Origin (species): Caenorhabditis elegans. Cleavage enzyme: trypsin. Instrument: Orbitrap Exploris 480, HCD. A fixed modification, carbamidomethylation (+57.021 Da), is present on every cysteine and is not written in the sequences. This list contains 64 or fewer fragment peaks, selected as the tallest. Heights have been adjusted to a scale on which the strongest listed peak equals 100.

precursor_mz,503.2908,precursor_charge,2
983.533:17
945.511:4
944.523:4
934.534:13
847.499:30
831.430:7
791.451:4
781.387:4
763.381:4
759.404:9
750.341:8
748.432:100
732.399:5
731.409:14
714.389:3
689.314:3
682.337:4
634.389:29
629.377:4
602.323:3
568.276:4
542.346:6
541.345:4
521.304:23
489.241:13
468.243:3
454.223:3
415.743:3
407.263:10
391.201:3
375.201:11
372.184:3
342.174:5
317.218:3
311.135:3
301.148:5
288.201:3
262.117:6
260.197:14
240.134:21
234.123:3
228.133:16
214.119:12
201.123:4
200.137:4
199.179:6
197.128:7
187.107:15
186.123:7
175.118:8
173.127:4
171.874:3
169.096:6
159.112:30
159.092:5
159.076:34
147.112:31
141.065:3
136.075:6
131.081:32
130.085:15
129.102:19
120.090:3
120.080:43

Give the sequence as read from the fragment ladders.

The precursor is at m/z 503.2908, its charge is 2+, and its neutral mass is 1004.567 Da.

y series, C-terminal end first, starting from the mass of water plus a proton (19.018):
y1 147.112: +128.094 = K
y2 260.197: +113.085 = L/I
y3 407.263: +147.066 = F
y4 521.304: +114.041 = N
y5 634.389: +113.085 = L/I
y6 748.432: +114.043 = N
y7 847.499: +99.067 = V
y8 934.534: +87.035 = S
Mass difference, last y ion to MH+: 71.04 = A

b series, read from the N-terminus, beginning at a proton (1.007):
b2 159.076: +158.069 = a gap, perhaps A + S, or G + T
b4 372.184: +213.108 = a gap, perhaps G + R, or N + V

With a calculated mass of 1004.565 Da, ASVNLNFLK is the matched peptide. Telling L from I takes more than these masses.

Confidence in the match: firm, 99%
Matched peaks: immonium F 120.080 | y1-H2O 129.102 | y1-NH3 130.085 | a2 131.081 | b2-H2O 141.065 | y1 147.112 | b2 159.076 | int. SV-CO 159.112 | int. SV-H2O 169.096 | int. VN-CO 186.123 | int. SV 187.107 | int. NL-CO 200.137 | int. VN 214.119 | int. NL 228.133 | int. NF-CO 234.123 | b3-H2O 240.134 | y2 260.197 | int. NF 262.117 | int. SVN 301.148 | int. NLN 342.174 | b4 372.184 | int. LNF 375.201 | y3 407.263 | y7-NH3++ 415.743 | b5-NH3 468.243 | int. NLNF 489.241 | y4 521.304 | y5 634.389 | y6-NH3 731.409 | y6 748.432 | y7 847.499 | y8 934.534